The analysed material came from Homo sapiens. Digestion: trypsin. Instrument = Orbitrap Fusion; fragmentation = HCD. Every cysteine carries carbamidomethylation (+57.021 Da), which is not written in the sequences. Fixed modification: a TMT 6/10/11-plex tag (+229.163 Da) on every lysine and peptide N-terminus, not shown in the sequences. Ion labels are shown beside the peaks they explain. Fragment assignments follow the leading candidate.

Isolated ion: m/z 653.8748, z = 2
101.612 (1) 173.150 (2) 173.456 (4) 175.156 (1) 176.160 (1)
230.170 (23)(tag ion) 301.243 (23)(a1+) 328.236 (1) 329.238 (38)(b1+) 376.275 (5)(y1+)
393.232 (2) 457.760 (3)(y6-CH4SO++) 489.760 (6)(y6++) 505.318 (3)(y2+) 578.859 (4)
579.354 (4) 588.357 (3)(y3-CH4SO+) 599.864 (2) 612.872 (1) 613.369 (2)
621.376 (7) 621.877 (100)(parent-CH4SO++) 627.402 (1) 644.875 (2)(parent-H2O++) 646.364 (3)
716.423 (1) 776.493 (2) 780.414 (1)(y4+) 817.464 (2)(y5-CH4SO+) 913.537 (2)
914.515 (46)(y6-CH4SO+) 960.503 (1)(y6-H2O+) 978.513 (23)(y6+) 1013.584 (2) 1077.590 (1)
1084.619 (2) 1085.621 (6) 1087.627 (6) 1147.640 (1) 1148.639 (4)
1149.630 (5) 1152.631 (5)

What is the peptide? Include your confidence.
1) VPTQM(ox)EK (very strong)

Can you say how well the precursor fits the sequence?
Referenced to the computed m/z of 653.8757, the error is -1.4 ppm.

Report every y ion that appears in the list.
y1, y2, y4 and y6.

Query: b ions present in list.
b1.